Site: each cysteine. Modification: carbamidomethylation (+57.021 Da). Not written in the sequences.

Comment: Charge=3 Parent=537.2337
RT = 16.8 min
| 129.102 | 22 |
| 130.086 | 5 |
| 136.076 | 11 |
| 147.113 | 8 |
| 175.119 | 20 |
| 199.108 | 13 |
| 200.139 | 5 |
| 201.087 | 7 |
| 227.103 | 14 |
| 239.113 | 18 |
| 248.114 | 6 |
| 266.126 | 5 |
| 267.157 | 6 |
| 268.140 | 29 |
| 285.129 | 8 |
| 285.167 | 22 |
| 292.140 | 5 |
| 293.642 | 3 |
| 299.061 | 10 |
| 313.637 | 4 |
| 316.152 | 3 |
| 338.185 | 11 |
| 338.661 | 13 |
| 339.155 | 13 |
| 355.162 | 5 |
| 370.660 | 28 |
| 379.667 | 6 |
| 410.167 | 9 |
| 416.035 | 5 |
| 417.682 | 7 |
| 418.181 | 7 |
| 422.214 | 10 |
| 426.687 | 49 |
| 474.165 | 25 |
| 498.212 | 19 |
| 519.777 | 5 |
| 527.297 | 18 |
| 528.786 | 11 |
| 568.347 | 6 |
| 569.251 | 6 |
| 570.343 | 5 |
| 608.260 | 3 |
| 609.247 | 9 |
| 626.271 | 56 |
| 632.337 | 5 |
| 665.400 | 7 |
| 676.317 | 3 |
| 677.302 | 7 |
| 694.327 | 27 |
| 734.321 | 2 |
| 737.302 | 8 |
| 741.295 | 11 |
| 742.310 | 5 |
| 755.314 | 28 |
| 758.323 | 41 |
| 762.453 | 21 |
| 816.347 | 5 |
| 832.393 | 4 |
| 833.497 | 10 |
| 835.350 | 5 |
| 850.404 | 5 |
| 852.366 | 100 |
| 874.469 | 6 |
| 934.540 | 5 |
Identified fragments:
y1 +R 175.119
y2 +Y 338.185
y3 +C 498.212
y4 +Q 626.271
y4^2 313.637
y5 +E 755.314
y6 +P 852.366
y6^2 426.687
b2 +QR 285.167
b5^2 +PGM[Oxidation] 293.642
b7 +GD 758.323
b7^2 379.667
y4-H2O 608.260
y4-NH3 609.247
y5-H2O 737.302
y6-H2O^2 417.682
b2-H2O 267.157
b2-NH3 268.140
b4-NH3 422.214
b5-NH3 569.251
b5-NH3^2 285.129
b7-CH4SO 694.327
b7-NH3 741.295
b7-H2O^2 370.660
int PE-CO 199.108
int PE 227.103
int PEQ 355.162
int PGM[Oxidation]GD 474.165
immonium Y 136.076
y6-H2O^2 13C 418.181
Sequence: QRPGM[Oxidation]GDPEQCYR, probability 99%
Modifications: oxidation on M5
Precursor mass error: +1.2 ppm
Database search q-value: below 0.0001
Precursor neutral mass: 1608.679 Da
Order not shown by the fragments: Q1-R2, P3-M5, G6-D7

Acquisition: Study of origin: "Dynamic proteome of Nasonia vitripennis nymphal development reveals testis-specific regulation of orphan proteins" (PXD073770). The sample was taken from Nasonia vitripennis. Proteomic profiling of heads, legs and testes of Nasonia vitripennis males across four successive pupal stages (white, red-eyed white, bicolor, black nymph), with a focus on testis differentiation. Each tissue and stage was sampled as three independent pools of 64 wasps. The proteins were cleaved with trypsin. Tandem mass spectra were obtained on Q Exactive HF.